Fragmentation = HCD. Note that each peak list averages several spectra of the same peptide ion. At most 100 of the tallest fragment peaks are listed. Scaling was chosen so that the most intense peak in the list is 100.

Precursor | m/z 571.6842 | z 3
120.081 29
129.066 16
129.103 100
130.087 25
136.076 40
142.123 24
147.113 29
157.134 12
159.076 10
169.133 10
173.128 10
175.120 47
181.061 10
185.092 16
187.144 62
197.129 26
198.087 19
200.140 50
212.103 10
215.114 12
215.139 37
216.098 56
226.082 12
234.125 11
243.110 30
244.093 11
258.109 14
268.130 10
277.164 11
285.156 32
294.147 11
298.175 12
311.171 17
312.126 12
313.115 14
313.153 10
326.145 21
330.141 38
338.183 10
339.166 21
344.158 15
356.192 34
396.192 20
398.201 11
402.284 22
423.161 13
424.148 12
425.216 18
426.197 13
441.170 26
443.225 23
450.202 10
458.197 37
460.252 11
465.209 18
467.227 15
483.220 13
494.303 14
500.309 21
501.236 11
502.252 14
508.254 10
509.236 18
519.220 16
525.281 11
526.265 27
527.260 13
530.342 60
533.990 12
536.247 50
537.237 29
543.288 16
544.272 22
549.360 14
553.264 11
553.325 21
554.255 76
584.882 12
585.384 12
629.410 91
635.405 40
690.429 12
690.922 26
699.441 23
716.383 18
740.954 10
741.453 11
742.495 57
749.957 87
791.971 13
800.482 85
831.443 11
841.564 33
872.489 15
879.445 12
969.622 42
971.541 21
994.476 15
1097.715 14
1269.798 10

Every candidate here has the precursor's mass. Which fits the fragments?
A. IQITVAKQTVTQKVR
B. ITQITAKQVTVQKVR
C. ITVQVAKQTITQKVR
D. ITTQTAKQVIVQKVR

The answer is ITTQTAKQVIVQKVR, option D. b and y ions matched in the spectrum: 5 for A, 7 for B, 6 for C and 17 for D.

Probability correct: 99%
Assigned peaks: 175.12 y1, 187.14 a2, 197.13 b2-H2O, 215.14 b2, 298.18 b3-H2O, 402.28 y3, 500.31 y13^3, 530.34 y4, 533.99 y14^3, 549.36 y9^2, 584.88 y10^2, 585.38 y10^2+i, 629.41 y5, 635.41 y11^2, 690.43 y12-H2O^2, 690.92 y12-NH3^2, 699.44 y12^2, 740.95 y13-H2O^2, 741.45 y13-H2O^2+i, 742.50 y6, 749.96 y13^2, 791.97 y14-NH3^2, 800.48 y14^2, 841.56 y7, 872.49 b8, 969.62 y8, 1097.72 y9, 1269.80 y11